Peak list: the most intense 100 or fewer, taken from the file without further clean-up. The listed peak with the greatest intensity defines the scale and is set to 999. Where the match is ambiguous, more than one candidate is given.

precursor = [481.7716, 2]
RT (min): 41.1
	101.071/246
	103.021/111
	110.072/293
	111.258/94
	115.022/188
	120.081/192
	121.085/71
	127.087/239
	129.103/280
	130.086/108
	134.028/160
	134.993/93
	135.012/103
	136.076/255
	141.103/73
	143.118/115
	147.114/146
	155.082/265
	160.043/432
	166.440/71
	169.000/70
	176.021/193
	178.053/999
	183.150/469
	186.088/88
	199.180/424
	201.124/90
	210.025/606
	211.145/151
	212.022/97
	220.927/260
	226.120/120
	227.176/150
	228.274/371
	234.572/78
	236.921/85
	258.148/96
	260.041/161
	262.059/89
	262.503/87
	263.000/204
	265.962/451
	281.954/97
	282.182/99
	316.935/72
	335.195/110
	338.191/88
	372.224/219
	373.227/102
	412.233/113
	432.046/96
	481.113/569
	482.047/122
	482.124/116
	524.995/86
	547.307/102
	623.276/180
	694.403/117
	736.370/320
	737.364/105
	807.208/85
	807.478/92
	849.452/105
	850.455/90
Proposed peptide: ILLC[Carbamidomethyl]QTSK
Probability correct: 90%
Other contenders: none
Elemental formula: C41H75N11O13S | Share of listed intensity explained: 18% | Cleavages seen: 5 of 7 | Source protein: NADH dehydrogenase [ubiquinone] 1 alpha subcomplex subunit 2 (LOC112455605, A0A6J1PVZ2) | Location: 15-22 | Order taken from the database: C4-Q5, T6-S7
Ion assignments:
y1 147.114
y3 335.195
y5 623.276
y6 736.370
y7 849.452
b2 227.176
y1-H2O 129.103
y1-NH3 130.086
a2 199.180
imm(Q) 101.071
y7 iso1 850.455

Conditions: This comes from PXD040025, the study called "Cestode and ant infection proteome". The sample material stems from Temnothorax nylanderi. Haemolymph in ammonium bicarbonate, reduced (DTT), alkylated (iodoacetamide), LysC/trypsin digested, C18 StageTip; nanoLC 50 cm C18, 90 min gradient, Orbitrap Exploris 480 Top20 DDA with HCD. Digestion of the proteins employed trypsin. The data were collected using HCD fragmentation.